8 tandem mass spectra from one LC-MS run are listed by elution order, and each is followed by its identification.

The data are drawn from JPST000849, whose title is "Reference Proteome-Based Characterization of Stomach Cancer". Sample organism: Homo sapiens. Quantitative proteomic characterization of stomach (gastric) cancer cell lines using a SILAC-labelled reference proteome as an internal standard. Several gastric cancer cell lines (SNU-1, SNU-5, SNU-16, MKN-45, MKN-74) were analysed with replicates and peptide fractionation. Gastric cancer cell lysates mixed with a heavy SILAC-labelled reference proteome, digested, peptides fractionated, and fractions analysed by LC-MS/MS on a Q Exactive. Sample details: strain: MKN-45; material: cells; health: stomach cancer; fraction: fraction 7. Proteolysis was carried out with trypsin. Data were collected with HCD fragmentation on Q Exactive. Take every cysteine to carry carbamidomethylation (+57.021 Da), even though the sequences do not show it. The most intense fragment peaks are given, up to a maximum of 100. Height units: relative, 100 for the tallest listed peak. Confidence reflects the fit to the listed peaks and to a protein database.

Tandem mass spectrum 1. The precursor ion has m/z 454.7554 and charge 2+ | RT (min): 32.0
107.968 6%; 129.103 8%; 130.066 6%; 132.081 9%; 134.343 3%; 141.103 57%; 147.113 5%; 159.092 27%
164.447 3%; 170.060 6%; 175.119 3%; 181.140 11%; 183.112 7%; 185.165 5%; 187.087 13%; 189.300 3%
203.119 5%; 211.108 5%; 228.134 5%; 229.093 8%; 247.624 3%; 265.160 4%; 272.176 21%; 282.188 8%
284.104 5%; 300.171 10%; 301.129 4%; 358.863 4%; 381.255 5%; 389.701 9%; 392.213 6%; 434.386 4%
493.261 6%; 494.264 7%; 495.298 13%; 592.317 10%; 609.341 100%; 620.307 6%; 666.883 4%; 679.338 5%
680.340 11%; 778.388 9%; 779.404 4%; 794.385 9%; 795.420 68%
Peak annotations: {"y1 +R(+6.02)": 181.140, "y2 +T": 282.188, "y3 +V": 381.255, "y4 +N": 495.298, "y5 +N": 609.341, "y6 +W": 795.420, "b2 +IW": 300.171, "y2-NH3": 265.160, "y5-NH3": 592.317, "y6-NH3": 778.388, "y6-NH3^2": 389.701, "a2": 272.176, "internal NN": 229.093, "internal WN": 301.129, "immonium W": 159.092}
Best hit: IWNNVTR(+6.02), very high
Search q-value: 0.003
Protein match: Valine--tRNA ligase (VARS1, P26640)

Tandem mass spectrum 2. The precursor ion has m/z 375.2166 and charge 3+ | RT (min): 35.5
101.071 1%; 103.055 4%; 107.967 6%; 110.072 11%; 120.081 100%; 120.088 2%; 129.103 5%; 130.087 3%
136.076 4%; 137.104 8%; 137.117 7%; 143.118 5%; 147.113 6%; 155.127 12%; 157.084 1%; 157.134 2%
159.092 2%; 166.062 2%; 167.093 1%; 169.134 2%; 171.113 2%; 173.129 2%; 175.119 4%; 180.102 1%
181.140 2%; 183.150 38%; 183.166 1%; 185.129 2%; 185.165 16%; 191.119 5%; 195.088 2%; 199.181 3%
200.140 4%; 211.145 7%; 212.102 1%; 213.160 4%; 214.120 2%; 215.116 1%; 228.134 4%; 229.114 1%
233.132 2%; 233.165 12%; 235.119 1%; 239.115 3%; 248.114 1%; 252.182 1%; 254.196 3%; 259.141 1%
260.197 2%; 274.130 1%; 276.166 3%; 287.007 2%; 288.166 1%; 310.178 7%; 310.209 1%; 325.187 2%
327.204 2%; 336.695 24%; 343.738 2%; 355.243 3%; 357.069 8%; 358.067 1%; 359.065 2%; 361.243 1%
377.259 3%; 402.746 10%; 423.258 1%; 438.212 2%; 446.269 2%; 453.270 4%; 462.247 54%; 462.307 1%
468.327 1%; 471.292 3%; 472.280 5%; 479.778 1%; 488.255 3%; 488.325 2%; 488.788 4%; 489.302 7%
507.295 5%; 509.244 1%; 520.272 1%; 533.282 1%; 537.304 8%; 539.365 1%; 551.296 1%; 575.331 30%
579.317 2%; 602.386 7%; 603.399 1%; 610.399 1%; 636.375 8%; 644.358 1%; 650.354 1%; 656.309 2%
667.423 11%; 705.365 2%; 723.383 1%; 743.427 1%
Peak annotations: {"y1 +K(+8.01)": 155.127, "y2 +V": 254.196, "y3 +T": 355.243, "y4 +L": 468.327, "y5 +A": 539.365, "y6 +A": 610.399, "y7 +G": 667.423, "y8^2 +H": 402.746, "y9^2 +T": 453.270, "y10^2 +A": 488.788, "b4^2": 229.114, "b7 +GAA": 656.309, "y1-H2O": 137.117, "y10-H2O^2": 479.778, "a2": 191.119, "immonium H": 110.072, "immonium F": 120.081}
Best hit: FATHGAALTVK(+8.01), very high
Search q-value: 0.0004
Protein match: Paraspeckle component 1 (PSPC1, Q8WXF1)

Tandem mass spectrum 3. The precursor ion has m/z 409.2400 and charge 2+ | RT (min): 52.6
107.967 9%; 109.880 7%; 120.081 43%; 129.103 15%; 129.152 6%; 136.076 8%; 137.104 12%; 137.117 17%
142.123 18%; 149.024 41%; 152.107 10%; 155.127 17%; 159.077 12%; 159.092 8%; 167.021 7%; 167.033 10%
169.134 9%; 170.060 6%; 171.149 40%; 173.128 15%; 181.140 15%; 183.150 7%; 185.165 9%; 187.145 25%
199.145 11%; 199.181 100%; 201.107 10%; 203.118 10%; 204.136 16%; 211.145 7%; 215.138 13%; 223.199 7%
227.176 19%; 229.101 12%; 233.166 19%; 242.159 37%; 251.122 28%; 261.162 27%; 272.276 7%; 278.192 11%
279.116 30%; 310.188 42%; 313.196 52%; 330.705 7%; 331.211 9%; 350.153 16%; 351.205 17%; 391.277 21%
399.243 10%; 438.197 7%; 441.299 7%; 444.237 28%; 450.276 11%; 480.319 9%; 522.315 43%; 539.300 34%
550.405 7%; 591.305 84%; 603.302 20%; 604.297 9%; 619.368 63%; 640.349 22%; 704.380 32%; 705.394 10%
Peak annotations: {"y1 +K(+8.01)": 155.127, "y2 +S": 242.159, "y3 +A": 313.196, "y4 +M": 444.237, "y5 +F": 591.305, "b2 +II": 227.176, "y1-H2O": 137.117, "a2": 199.181, "internal FMA": 350.153, "immonium F": 120.081}
Best hit: IIFMASK(+8.01), very high
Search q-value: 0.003
Protein match: FACT complex subunit SPT16 (SUPT16H, Q9Y5B9)

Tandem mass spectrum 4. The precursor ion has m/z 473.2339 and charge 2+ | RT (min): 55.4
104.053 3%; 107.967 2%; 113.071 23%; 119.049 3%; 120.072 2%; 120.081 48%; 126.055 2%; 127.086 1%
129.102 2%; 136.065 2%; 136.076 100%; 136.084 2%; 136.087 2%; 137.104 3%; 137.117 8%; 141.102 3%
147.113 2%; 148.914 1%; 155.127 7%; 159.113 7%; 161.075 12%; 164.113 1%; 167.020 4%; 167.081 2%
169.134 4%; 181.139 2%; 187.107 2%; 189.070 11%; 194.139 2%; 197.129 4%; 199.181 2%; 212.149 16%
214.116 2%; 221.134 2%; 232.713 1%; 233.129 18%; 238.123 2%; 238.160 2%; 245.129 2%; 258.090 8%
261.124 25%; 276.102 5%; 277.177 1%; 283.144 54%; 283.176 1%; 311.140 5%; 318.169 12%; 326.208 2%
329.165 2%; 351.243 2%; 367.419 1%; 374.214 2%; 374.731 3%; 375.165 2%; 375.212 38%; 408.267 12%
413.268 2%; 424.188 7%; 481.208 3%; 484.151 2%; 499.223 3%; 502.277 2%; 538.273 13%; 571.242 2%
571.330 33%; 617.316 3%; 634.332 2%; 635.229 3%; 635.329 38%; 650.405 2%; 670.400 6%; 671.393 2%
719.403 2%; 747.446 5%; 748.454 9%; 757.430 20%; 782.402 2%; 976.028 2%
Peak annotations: {"y1 +K(+8.01)": 155.127, "y2 +G": 212.149, "y3 +Y": 375.212, "y4 +Y": 538.273, "y5 +P": 635.329, "y5^2": 318.169, "y6 +F": 782.402, "b2 +YF": 311.140, "y1-H2O": 137.117, "y2-H2O": 194.139, "a2": 283.144, "internal PY-CO": 233.129, "internal FP": 245.129, "internal PY": 261.124, "internal PYY": 424.188, "internal PYYG": 481.208, "immonium F": 120.081, "immonium Y": 136.076}
Best hit: YFPYYGK(+8.01), very high
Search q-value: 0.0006

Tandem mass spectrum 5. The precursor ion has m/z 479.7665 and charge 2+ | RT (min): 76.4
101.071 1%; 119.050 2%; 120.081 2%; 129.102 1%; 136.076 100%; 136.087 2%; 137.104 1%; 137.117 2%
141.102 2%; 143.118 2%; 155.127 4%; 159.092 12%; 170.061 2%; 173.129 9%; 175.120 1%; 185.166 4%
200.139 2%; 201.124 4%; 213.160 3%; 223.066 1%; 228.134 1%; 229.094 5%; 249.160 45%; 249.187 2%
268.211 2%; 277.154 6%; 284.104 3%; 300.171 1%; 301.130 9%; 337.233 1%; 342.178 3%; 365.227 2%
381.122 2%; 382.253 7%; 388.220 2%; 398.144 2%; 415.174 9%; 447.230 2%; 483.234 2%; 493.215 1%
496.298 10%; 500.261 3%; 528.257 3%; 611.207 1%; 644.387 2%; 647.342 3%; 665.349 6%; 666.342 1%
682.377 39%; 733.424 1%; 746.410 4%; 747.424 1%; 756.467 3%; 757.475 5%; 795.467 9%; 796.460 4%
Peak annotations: {"y1 +K(+8.01)": 155.127, "y2 +I": 268.211, "y3 +N": 382.253, "y4 +N": 496.298, "y5 +W": 682.377, "y6 +L": 795.467, "b2 +YL": 277.154, "y1-H2O": 137.117, "y3-NH3": 365.227, "y5-NH3": 665.349, "a2": 249.160, "internal NI-CO": 200.139, "internal NI": 228.134, "internal NN": 229.094, "internal LW": 300.171, "internal WN": 301.130, "internal NNI": 342.178, "internal WNN": 415.174, "internal LWNN": 528.257, "immonium Y": 136.076, "immonium W": 159.092}
Best hit: YLWNNIK(+8.01), very high
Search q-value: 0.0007

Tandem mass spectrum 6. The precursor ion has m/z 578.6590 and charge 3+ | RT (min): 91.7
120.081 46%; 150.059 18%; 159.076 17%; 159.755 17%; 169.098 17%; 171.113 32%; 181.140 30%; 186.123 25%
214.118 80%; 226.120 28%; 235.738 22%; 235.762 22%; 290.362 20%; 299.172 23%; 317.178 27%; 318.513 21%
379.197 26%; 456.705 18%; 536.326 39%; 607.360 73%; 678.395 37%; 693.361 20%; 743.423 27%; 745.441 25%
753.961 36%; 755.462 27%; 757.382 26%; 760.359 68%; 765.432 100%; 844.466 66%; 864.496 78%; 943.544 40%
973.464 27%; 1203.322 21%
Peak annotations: {"y1 +R(+6.02)": 181.140, "y5": 536.326, "y6 +A": 607.360, "y7 +A": 678.395, "y8 +S": 765.432, "y9 +V": 864.496, "b2 +VA": 171.113, "b8": 757.382, "internal NAI": 299.172}
Best hit: VASVSQNAIVSAAGNIAR(+6.02), high
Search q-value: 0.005
Protein match: Nuclear pore complex protein Nup155 (NUP155, O75694)

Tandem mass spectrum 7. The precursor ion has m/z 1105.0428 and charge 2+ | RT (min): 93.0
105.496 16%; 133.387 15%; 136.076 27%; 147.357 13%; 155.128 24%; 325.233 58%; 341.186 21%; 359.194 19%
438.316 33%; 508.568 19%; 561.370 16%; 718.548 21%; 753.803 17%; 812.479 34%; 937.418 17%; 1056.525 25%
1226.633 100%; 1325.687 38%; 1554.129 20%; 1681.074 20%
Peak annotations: {"y1 +K(+8.01)": 155.128, "y3 +GL": 325.233, "y4 +L": 438.316, "y8": 812.479, "y12": 1226.633, "b4": 359.194, "b4-H2O": 341.186, "immonium Y": 136.076}
Best hit: LTGSYNTM(+15.99)VGNNEGSMVLGLK(+8.01), high
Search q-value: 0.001
Protein match: Sorting and assembly machinery component 50 homolog (SAMM50, Q9Y512)

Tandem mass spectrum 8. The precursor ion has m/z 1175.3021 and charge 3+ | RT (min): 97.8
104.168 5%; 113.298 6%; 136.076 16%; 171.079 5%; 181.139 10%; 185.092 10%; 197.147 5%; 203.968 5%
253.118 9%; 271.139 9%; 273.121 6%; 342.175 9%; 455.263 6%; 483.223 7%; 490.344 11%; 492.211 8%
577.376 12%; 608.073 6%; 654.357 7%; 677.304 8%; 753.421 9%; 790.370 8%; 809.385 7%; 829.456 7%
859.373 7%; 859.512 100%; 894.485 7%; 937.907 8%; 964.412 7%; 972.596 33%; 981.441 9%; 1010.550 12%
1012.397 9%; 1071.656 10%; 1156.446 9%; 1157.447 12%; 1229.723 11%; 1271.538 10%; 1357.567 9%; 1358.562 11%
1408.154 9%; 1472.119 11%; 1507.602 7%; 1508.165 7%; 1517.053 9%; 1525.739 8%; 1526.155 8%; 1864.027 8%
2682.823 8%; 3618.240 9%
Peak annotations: {"y1 +R(+6.02)": 181.139, "y3^2 +VL": 197.147, "y4 +P": 490.344, "y5 +S": 577.376, "y8 +PGQ": 859.512, "y9 +L": 972.596, "y10 +V": 1071.656, "y12 +GT": 1229.723, "b3 +AQA": 271.139, "b4 +A": 342.175, "b5 +L": 455.263, "b7 +QA": 654.357, "b8 +V": 753.421, "b11 +SAV": 1010.550, "internal PS": 185.092, "internal QSG": 273.121}
Best hit: AQAALQAVSAVQSGSLALSGGPSNEGTVLPGQSPVLR(+6.02), high
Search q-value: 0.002
Protein match: Polypyrimidine tract-binding protein 3 (PTBP3, O95758)